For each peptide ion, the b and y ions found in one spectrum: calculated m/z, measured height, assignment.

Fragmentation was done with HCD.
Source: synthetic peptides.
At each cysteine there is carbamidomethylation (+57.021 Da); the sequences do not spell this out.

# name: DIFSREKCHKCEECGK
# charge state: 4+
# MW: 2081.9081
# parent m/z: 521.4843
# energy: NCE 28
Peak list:
    147.113/21 (y1)
    229.118/64 (b2)
    391.644/8 (y6++)
    434.552/17 (b10+++)
    455.691/29 (y7++)
    487.896/21 (b11+++)
    524.221/16 (y8++)
    569.917/85 (y13+++)
    587.277/13 (b9++)
    604.236/10 (y9++)
    618.940/999 (y14+++)
    622.250/14 (y5)
    651.325/11 (b10++)
    668.284/64 (y10++)
    782.281/18 (y6)

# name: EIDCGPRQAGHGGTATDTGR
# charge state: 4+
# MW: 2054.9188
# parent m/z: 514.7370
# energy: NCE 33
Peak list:
    175.119/140 (y1)
    232.140/115 (y2)
    333.188/642 (y3)
    448.215/379 (y4)
    462.227/92 (y14+++)
    486.728/115 (y10++)
    494.578/186 (y15+++)
    513.585/528 (y16+++)
    549.263/205 (y5)
    566.929/611 (y17+++)
    605.271/999 (y18+++)
    620.300/192 (y6)
    642.966/105 (y19+++)
    778.369/156 (y8)
    835.390/343 (y9)

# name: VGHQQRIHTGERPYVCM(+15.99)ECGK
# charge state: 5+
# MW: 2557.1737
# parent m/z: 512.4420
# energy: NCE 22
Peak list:
    157.097/92 (b2)
    320.625/158 (y5++)
    353.193/136 (b9+++)
    364.165/439 (y3)
    400.640/262 (y6++)
    478.762/504 (b8++)
    493.208/568 (y4)
    534.895/319 (y13+++)
    553.954/360 (b14+++)
    586.976/999 (b15+++)
    640.243/382 (y5)
    640.320/393 (b16+++)
    689.332/302 (b17+++)
    751.315/157 (y12++)
    800.274/223 (y6)

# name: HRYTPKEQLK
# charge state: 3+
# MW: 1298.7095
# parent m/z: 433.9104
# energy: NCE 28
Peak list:
    147.113/999 (y1)
    371.727/443 (y6++)
    392.217/467 (b6++)
    517.298/300 (y4)
    520.767/276 (b8++)
    558.278/451 (b4)
    577.309/556 (b9++)
    742.446/320 (y6)

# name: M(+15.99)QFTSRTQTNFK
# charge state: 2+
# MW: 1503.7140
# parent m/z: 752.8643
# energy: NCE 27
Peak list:
    147.113/745 (y1)
    276.101/847 (b2)
    294.181/991 (y2)
    408.224/580 (y3)
    423.170/463 (b3)
    509.272/397 (y4)
    549.256/184 (b9++)
    606.277/406 (b10++)
    615.317/407 (y10++)
    637.330/208 (y5)
    679.812/733 (b11++)
    738.378/285 (y6)
    981.511/198 (y8)
    996.457/477 (b8)
    1082.559/699 (y9)
    1097.504/482 (b9)
    1211.547/805 (b10)
    1229.627/999 (y10)
    1358.616/510 (b11)

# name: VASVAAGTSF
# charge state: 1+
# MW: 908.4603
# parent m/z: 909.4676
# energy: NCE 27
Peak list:
    166.086/23 (y1)
    171.113/175 (b2)
    253.118/430 (y2)
    258.145/614 (b3)
    354.166/150 (y3)
    357.213/319 (b4)
    411.187/172 (y4)
    428.250/999 (b5)
    482.225/774 (y5)
    499.287/641 (b6)
    553.262/919 (y6)
    556.309/267 (b7)
    652.330/155 (y7)
    657.357/307 (b8)
    739.362/148 (y8)
    744.389/102 (b9)

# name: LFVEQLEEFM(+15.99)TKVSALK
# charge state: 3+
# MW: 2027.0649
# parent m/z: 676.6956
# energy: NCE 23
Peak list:
    147.113/27 (y1)
    260.197/8 (y2)
    261.160/453 (b2)
    331.234/7 (y3)
    360.228/84 (b3)
    418.266/10 (y4)
    447.260/9 (y8++)
    489.271/43 (b4)
    520.794/34 (y9++)
    585.315/38 (y10++)
    617.329/34 (b5)
    649.837/118 (y11++)
    706.379/150 (y12++)
    730.413/25 (b6)
    770.408/169 (y13++)
    834.929/448 (y14++)
    884.464/999 (y15++)
    957.998/150 (y16++)

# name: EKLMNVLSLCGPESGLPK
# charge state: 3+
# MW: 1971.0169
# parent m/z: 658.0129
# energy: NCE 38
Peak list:
    147.113/170 (y1)
    244.166/999 (y2)
    258.145/114 (b2)
    357.250/73 (y3)
    358.194/8 (b6++)
    364.203/202 (y7++)
    371.229/112 (b3)
    392.714/16 (y8++)
    414.271/110 (y4)
    458.252/165 (b8++)
    472.729/80 (y9++)
    501.303/298 (y5)
    616.312/100 (b5)
    630.346/104 (y6)
    715.381/227 (b6)
    727.398/374 (y7)
    784.420/721 (y8)
    828.465/61 (b7)
    915.497/92 (b8)
    944.451/398 (y9)
    1028.581/17 (b9)
    1057.535/64 (y10)
    1144.567/132 (y11)
    1257.651/11 (y12)

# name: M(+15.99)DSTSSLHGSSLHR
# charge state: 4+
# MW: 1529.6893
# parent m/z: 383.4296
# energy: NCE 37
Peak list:
    156.593/144 (y2++)
    175.119/621 (y1)
    213.135/21 (y3++)
    256.651/59 (y4++)
    263.070/71 (b2)
    265.140/122 (y7+++)
    300.167/39 (y5++)
    312.178/529 (y2)
    328.677/22 (y6++)
    397.207/565 (y7++)
    425.262/105 (y3)
    453.749/14 (y8++)
    497.265/48 (y9++)
    512.294/181 (y4)
    540.781/76 (y10++)
    591.305/23 (y11++)
    599.326/190 (y5)
    656.347/999 (y6)
    793.406/221 (y7)
    906.490/18 (y8)

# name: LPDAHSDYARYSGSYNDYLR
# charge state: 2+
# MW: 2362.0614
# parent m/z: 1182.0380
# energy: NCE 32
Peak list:
    175.119/227 (y1)
    451.266/614 (y3)
    534.267/58 (b5)
    566.293/21 (y4)
    736.326/198 (b7)
    814.379/313 (y13++)
    843.400/17 (y6)
    871.892/18 (y14++)
    956.908/23 (b17++)
    983.938/26 (y16++)
    987.453/55 (y8)
    1019.456/999 (y17++)
    1038.440/21 (b18++)
    1074.485/33 (y9)
    1076.970/312 (y18++)
    1126.528/25 (b10)
    1237.548/26 (y10)

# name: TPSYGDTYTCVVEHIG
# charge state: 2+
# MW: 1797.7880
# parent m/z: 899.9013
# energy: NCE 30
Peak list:
    199.108/999 (b2)
    286.140/611 (b3)
    326.182/967 (y3)
    449.203/238 (b4)
    455.225/478 (y4)
    554.293/489 (y5)
    621.251/343 (b6)
    722.299/163 (b7)
    805.843/726 (b14++)
    813.392/287 (y7)
    849.377/569 (y15++)
    862.385/154 (b15++)
    885.362/166 (b8)
    914.440/358 (y8)
    1077.503/433 (y9)
    1146.441/136 (b10)
    1178.551/367 (y10)
    1245.509/250 (b11)
    1293.578/209 (y11)
    1344.578/139 (b12)
    1350.599/727 (y12)
    1473.620/233 (b13)
    1513.663/215 (y13)
    1600.695/275 (y14)